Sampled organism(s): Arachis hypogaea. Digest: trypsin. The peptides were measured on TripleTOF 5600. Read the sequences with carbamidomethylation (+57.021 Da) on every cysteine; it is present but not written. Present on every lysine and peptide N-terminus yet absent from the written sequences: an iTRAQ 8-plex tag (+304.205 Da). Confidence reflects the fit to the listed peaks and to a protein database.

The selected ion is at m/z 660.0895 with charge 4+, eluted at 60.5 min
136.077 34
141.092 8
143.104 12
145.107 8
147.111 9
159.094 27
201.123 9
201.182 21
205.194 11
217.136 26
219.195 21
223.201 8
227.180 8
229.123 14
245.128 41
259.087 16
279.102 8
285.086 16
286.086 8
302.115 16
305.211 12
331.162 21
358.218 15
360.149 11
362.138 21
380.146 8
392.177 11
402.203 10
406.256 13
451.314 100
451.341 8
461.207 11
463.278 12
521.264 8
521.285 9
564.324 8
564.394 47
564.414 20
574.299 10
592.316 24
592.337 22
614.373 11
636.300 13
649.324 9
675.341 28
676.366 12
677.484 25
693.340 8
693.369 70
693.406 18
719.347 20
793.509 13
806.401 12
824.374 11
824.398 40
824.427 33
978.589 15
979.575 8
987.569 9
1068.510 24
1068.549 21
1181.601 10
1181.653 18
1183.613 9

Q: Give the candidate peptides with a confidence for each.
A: TGETMPFIYDTVWDLIK, 99%

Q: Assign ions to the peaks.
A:
| m/z | ion |
|---|---|
| 451.314 | y1 |
| 564.394 | y2 |
| 677.484 | y3 |
| 978.589 | y5 |
| 406.256 | b1 |
| 463.278 | b2 |
| 592.316 | b3 |
| 693.369 | b4 |
| 824.427 | b5 |
| 1068.549 | b7 |
| 1181.601 | b8 |
| 574.299 | b3-H2O |
| 675.341 | b4-H2O |
| 806.401 | b5-H2O |
| 564.324 | a3 |
| 201.123 | int TV |
| 217.136 | int PF-CO |
| 245.128 | int PF |
| 302.115 | int WD |
| 362.138 | int ETM |
| 380.146 | int YDT |
| 392.177 | int IYD |
| 521.264 | int PFIY |
| 636.300 | int PFIYD |
| 136.077 | imm Y |
| 159.094 | imm W |
| 305.211 | whole tag |

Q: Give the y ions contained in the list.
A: y1, y2, y3 and y5.

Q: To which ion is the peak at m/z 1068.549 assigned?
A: That peak, m/z 1068.549, is b7: the first 7 residues (TGETMPF), charge 1+.

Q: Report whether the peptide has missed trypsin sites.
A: No, none.

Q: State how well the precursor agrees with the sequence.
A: The expected m/z is 660.1078, making the error -27.7 ppm.